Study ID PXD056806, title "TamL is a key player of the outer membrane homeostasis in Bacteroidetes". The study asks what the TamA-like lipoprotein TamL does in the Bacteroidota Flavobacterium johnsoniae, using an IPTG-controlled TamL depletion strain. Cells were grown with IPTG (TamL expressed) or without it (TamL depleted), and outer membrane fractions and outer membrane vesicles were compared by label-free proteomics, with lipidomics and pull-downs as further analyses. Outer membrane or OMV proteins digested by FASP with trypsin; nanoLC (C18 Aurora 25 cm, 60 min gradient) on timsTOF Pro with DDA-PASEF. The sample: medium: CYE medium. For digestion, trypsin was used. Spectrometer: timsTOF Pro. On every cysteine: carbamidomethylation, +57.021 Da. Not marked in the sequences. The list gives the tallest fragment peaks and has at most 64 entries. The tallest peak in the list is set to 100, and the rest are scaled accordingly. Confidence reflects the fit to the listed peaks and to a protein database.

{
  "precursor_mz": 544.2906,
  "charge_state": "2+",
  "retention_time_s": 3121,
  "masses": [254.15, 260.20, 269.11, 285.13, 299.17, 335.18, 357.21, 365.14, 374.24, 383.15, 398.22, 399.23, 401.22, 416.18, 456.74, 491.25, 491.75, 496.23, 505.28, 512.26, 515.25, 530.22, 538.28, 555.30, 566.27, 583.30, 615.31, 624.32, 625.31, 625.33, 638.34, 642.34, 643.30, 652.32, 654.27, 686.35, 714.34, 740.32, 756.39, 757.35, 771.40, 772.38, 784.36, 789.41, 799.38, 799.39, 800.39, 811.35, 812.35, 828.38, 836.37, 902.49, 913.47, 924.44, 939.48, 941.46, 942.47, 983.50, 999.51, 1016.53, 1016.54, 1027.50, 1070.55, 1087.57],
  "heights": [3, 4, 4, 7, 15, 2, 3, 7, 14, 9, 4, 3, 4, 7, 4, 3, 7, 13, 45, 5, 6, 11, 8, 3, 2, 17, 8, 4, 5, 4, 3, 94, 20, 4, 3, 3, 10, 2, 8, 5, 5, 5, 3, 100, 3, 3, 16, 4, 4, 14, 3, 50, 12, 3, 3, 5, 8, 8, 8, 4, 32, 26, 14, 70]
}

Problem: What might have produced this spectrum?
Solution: ANLFHMNLK
Match confidence: 0.99
Could also be: none close

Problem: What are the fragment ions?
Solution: y2 260.20; internal HM 269.11; internal FH 285.13; b3 299.17; y3-NH3 357.21; y3 374.24; internal HMN 383.15; internal LFH 398.22; internal FHM 416.18; internal HMNL 496.23; y4 505.28; internal NLFH 512.26; internal FHMN 530.22; b5-NH3 566.27; b5 583.30; y5-NH3 625.31; y5 642.34; a6 686.35; b6 714.34; y6-NH3 772.38; y6 789.41; b7-NH3 811.35; b7-NH3 iso1 812.35; b7 828.38; y7 902.49; a8 913.47; b8-NH3 924.44; b8 941.46; y8-NH3 999.51; y8 1016.54; precursor 1087.57

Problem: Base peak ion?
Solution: The peak at m/z 789.41 is y6: the last 6 residues (FHMNLK), charge 1+.

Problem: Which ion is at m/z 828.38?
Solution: Peak m/z 828.38 -> b7: the first 7 residues (ANLFHMN), charge 1+.